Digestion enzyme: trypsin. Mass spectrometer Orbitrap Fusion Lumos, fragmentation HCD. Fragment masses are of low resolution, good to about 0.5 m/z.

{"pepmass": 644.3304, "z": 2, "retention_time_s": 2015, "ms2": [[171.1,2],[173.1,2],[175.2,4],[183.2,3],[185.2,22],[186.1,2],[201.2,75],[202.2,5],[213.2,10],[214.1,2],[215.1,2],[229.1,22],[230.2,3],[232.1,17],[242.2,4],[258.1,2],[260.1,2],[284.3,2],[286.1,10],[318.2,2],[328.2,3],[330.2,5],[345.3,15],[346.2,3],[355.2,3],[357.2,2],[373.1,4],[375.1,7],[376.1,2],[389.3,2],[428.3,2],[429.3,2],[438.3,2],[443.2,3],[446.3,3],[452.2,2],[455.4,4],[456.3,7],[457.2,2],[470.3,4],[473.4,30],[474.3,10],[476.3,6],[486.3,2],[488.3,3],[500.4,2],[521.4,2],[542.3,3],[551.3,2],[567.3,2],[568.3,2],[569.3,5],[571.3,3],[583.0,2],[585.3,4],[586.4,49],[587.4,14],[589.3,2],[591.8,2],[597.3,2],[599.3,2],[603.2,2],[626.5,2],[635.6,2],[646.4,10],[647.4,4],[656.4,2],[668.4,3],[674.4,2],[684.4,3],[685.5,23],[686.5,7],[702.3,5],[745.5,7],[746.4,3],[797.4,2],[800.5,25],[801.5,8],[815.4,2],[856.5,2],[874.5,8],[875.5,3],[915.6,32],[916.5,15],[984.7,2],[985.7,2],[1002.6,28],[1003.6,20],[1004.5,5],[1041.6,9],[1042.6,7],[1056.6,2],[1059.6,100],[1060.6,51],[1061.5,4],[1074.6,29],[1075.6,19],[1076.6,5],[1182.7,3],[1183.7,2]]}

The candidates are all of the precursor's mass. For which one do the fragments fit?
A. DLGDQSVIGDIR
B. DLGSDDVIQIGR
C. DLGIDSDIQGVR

Result: B, DLGSDDVIQIGR. Matches (b and y ions) = 6 for A, 18 for B and 6 for C.

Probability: 99%
Identified fragments: 1059.6 -> y10, 201.2 -> a2, 1060.6 -> y10+i, 586.4 -> y5, 915.6 -> y8, 473.4 -> y4, 1002.6 -> y9, 800.5 -> y7, 685.5 -> y6, 229.1 -> b2, 1003.6 -> y9+i, 232.1 -> y2, 345.3 -> y3, 916.5 -> y8+i, 587.4 -> y5+i, 286.1 -> b3, 474.3 -> y4+i, 1041.6 -> y10-H2O, 801.5 -> y7+i, 686.5 -> y6+i, 456.3 -> y4-NH3, 702.3 -> b7, 569.3 -> y5-NH3, 373.1 -> b4, 470.3 -> b5-H2O, 585.3 -> b6-H2O, 175.2 -> y1, 455.4 -> y4-H2O, 328.2 -> y3-NH3, 684.4 -> b7-H2O, 488.3 -> b5, 355.2 -> b4-H2O, 603.2 -> b6, 815.4 -> b8, 797.4 -> b8-H2O, 457.2 -> y4-NH3+i